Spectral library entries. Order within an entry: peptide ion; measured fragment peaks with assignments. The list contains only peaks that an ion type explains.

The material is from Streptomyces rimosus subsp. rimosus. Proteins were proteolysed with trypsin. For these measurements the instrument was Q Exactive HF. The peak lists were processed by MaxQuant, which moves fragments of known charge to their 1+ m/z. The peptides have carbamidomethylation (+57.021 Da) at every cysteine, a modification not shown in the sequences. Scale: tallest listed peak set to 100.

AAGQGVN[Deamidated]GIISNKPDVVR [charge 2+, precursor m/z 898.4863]
143.082 7 b2
175.120 18 y1
186.088 7 internal GQ
200.103 3 b3
201.123 4 internal IS
243.108 4 internal GQG
257.124 3 internal AGQ
274.187 3 y2
328.163 7 b4
368.157 5 b5-NH3
373.257 13 y3
385.183 4 b5
456.257 10 a6
466.244 3 b6-H2O
467.229 4 b6-NH3
484.253 5 b6
585.337 33 y5
713.434 6 y6
914.507 34 y8
1027.594 27 y9
1197.699 34 y11
1294.707 10 y12-H2O
1312.725 100 y12
1411.796 10 y13
1468.814 31 y14
1653.905 15 y16
Confidence: 99%

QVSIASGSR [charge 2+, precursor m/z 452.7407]
72.082 18 immonium V
84.045 10 immonium Q-NH3
86.097 75 immonium L/I
101.072 20 a1
112.087 13 immonium R-NH3
158.093 15 y1-NH3
173.129 20 internal SI-CO
175.120 94 y1
183.114 40 internal SI-H2O
200.140 37 a2
201.123 5 internal SI
210.124 19 b2-H2O
211.108 6 b2-NH3
228.135 11 b2
319.174 8 y3
406.206 29 y4
477.243 78 y5
590.327 13 y6
659.346 7 y7-H2O
677.360 100 y7
776.424 8 y8
Confidence: 90%

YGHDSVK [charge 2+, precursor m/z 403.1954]
72.082 13 immonium V
84.082 33 immonium K-NH3
110.072 47 immonium H
129.103 36 y1-H2O
130.087 34 y1-NH3
136.076 100 immonium Y
147.113 35 y1
167.094 2 internal GH-CO
193.098 6 a2
195.089 10 internal GH
221.093 4 b2
246.183 2 y2
253.094 10 internal HD
310.115 5 internal GHD
322.118 2 internal HDS-H2O
333.214 7 y3
340.125 5 internal HDS
358.151 4 b3
397.147 7 internal GHDS
430.233 3 y4-H2O
448.243 14 y4
473.183 5 b4
542.198 7 b5-H2O
560.213 5 b5
585.301 38 y5
631.291 3 a6
641.271 4 b6-H2O
642.324 47 y6
659.287 2 b6
Confidence: 99%